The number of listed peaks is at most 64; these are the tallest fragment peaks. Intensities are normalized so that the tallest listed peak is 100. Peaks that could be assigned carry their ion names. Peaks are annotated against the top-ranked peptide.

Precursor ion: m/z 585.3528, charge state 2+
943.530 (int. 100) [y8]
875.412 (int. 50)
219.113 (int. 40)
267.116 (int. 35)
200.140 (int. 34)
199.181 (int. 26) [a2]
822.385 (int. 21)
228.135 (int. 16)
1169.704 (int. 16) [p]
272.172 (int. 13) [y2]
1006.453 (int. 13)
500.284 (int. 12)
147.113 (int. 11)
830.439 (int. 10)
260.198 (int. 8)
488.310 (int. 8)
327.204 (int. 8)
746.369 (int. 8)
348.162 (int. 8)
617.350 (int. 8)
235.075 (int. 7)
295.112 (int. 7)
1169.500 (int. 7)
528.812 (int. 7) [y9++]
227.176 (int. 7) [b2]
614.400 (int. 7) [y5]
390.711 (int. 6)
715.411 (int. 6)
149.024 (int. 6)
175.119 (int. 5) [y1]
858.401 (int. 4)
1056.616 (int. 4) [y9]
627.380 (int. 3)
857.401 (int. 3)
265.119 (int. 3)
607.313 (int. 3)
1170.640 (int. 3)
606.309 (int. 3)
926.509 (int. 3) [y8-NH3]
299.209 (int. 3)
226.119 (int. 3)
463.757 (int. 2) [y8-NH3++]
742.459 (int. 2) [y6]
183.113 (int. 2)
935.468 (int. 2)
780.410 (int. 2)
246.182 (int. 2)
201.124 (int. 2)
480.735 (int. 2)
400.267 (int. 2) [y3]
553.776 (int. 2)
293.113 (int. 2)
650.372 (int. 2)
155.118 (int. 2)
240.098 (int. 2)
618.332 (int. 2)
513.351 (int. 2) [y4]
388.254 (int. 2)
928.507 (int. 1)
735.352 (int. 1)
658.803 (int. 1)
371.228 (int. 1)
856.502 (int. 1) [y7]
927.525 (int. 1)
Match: IISNQTLKPR
Estimated confidence: very strong
Other contenders: none
Monoisotopic mass: 1168.6928 Da; Mass error: -1.5 ppm; Intensity explained: 34%; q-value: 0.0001; Taxon: Mus musculus; Precursor neutral mass: 1168.691 Da

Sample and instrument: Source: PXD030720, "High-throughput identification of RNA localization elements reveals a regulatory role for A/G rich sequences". Taxon: Mus musculus. Sample conditions: material: RNA pull-down eluate from differentiated neuronal cell lysate; extract: desthiobiotinylated RNA affinity purification. The protein sample was treated with trypsin for digestion. Instrument of acquisition: Q Exactive HF. Note that fragments of known charge are reported as if singly charged.